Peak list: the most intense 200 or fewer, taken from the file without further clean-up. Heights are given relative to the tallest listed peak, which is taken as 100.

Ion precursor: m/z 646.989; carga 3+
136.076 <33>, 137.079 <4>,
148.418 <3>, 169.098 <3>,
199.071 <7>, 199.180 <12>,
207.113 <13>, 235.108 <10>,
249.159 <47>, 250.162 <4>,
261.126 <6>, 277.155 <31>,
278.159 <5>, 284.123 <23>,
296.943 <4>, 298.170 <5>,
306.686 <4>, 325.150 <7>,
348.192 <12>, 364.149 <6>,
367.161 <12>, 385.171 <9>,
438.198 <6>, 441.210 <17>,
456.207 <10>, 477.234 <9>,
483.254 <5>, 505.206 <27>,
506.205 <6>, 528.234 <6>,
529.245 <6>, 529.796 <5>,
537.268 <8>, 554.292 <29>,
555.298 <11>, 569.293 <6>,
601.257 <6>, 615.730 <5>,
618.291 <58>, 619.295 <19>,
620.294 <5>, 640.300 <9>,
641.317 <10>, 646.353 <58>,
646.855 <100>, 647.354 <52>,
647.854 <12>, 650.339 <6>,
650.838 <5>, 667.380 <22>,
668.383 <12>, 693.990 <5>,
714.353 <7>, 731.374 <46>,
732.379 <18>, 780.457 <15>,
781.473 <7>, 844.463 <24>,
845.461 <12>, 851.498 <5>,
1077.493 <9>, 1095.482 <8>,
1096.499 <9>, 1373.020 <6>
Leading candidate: LYAYEPADTALLLD[Dehydrated]NM[Oxidation]K
Estimated probability: 40%
Precursor neutral mass: 1937.945 Da
Assigned peaks: y4 505.206 | y5 618.291 | y6 731.374 | y7 844.463 | y12²⁺ 650.339 | b2 277.155 | b3 348.192 | b5 640.300 | b10 1095.482 | y4-CH4SO 441.210 | y5-CH4SO 554.292 | y5-NH3 601.257 | y6-CH4SO 667.380 | y6-NH3 714.353 | y7-CH4SO 780.457 | y8-CH4SO 851.498 | b10-H2O 1077.493 | a2 249.159 | prec-NH3³⁺ 641.317 | int(PA) 169.098 | int(YA-CO) 207.113 | int(YA) 235.108 | int(PAD) 284.123 | int(LD[Dehydrated]N) 325.150 | int(AYE) 364.149 | int(PADT) 385.171 | int(PADTA) 456.207 | int(PADTAL) 569.293 | Imm-Y 136.076 | Imm-Y+i 137.079 | a2+i 250.162 | b2+i 278.159 | y4+i 506.205 | y5-CH4SO+i 555.298 | y5+i 619.295 | y5+2i 620.294 | y12²⁺+i 650.838 | y6-CH4SO+i 668.383 | y6+i 732.379 | y7+i 845.461

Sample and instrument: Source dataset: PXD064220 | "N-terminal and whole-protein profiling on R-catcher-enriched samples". Species sampled: Homo sapiens. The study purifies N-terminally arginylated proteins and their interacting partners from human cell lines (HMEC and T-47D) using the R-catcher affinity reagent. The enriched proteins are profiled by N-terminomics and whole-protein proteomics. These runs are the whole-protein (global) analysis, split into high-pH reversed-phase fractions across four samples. Digested with trypsin. Recorded with HCD fragmentation (instrument: Q Exactive).